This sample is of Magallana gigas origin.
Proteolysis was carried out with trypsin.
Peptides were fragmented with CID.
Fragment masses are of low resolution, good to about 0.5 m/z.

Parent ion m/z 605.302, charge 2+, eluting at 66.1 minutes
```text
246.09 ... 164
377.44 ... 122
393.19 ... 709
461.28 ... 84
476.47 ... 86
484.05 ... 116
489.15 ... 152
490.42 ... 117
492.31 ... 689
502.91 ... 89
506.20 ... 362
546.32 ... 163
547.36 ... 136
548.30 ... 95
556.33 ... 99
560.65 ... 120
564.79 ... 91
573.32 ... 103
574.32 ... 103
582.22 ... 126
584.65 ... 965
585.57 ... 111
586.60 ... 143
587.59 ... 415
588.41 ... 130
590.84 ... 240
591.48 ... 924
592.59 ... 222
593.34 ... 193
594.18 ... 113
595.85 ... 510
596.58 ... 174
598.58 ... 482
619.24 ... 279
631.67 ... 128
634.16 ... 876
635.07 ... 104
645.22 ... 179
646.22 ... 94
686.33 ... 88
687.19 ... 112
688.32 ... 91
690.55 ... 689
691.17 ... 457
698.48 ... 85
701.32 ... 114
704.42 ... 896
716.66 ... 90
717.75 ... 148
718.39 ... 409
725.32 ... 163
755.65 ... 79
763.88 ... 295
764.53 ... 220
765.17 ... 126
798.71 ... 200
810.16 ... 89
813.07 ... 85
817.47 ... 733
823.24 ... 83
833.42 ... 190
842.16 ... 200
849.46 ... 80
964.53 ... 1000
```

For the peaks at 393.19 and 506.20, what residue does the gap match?
The spacing comes out at 113.01. That corresponds to leucine or isoleucine (L/I), residue mass 113.08.

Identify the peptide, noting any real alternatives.
NMFLLVDSDR, probability 0.99

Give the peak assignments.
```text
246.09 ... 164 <b2>
377.44 ... 122 <n/a>
393.19 ... 709 <b3>
461.28 ... 84 <n/a>
476.47 ... 86 <n/a>
484.05 ... 116 <n/a>
489.15 ... 152 <b4-NH3>
490.42 ... 117 <n/a>
492.31 ... 689 <y4>
502.91 ... 89 <n/a>
506.20 ... 362 <b4>
546.32 ... 163 <n/a>
547.36 ... 136 <n/a>
548.30 ... 95 <n/a>
556.33 ... 99 <n/a>
560.65 ... 120 <n/a>
564.79 ... 91 <n/a>
573.32 ... 103 <y5-H2O>
574.32 ... 103 <n/a>
582.22 ... 126 <n/a>
584.65 ... 965 <n/a>
585.57 ... 111 <n/a>
586.60 ... 143 <n/a>
587.59 ... 415 <n/a>
588.41 ... 130 <n/a>
590.84 ... 240 <n/a>
591.48 ... 924 <y5>
592.59 ... 222 <y5 iso1>
593.34 ... 193 <n/a>
594.18 ... 113 <n/a>
595.85 ... 510 <parent-H2O 2+>
596.58 ... 174 <n/a>
598.58 ... 482 <n/a>
619.24 ... 279 <n/a>
631.67 ... 128 <n/a>
634.16 ... 876 <n/a>
635.07 ... 104 <n/a>
645.22 ... 179 <n/a>
646.22 ... 94 <n/a>
686.33 ... 88 <y6-H2O>
687.19 ... 112 <n/a>
688.32 ... 91 <n/a>
690.55 ... 689 <n/a>
691.17 ... 457 <n/a>
698.48 ... 85 <n/a>
701.32 ... 114 <n/a>
704.42 ... 896 <y6>
716.66 ... 90 <n/a>
717.75 ... 148 <n/a>
718.39 ... 409 <b6>
725.32 ... 163 <n/a>
755.65 ... 79 <n/a>
763.88 ... 295 <n/a>
764.53 ... 220 <n/a>
765.17 ... 126 <n/a>
798.71 ... 200 <n/a>
810.16 ... 89 <n/a>
813.07 ... 85 <n/a>
817.47 ... 733 <y7>
823.24 ... 83 <n/a>
833.42 ... 190 <b7>
842.16 ... 200 <n/a>
849.46 ... 80 <n/a>
964.53 ... 1000 <y8>
```

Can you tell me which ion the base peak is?
m/z 964.53 is assigned as y8, that is, the last 8 residues (FLLVDSDR), charge 1+.

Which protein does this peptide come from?
NAD(P)H oxidase (H2O2-forming) (CGI_10025370, K1REJ8), residues 822 to 831; number of other genes with the same peptide: 3.